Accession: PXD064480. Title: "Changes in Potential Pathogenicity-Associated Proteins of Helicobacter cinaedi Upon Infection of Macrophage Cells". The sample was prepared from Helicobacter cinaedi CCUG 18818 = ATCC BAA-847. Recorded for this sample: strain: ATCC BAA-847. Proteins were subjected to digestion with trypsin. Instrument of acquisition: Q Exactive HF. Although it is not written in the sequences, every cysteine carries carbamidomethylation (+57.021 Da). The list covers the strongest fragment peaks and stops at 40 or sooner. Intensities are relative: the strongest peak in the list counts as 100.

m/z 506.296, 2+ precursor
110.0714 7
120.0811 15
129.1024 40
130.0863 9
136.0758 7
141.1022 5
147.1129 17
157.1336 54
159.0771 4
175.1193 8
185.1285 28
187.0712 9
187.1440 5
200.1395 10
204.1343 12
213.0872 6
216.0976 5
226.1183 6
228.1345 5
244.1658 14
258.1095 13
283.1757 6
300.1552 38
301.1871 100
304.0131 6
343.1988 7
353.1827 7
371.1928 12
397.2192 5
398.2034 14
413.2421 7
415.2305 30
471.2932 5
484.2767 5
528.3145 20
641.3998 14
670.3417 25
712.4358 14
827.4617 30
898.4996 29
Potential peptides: {"IADALLNPGK": "99%"}
PTMs: none | Elemental formula: C45H78N12O14 | Theoretical neutral mass: 1010.5760 Da | Explained intensity: 83% | Bonds covered: 9 of 9 | Order taken from the database: none
Annotation:
- 129.10: y1-H2O
- 130.09: y1-NH3
- 147.11: y1
- 157.13: a2
- 159.08: int(AD-CO)
- 185.13: b2
- 187.07: int(AD)
- 200.14: int(LN-CO)
- 204.13: y2
- 228.13: int(LN)
- 258.11: int(ADA)
- 283.18: y3-H2O
- 300.16: b3
- 301.19: y3
- 343.20: a4
- 353.18: b4-H2O
- 371.19: b4
- 397.22: y4-H2O
- 398.20: y4-NH3
- 413.24: int(DALL)
- 415.23: y4
- 484.28: b5
- 528.31: y5
- 641.40: y6
- 712.44: y7
- 827.46: y8
- 898.50: y9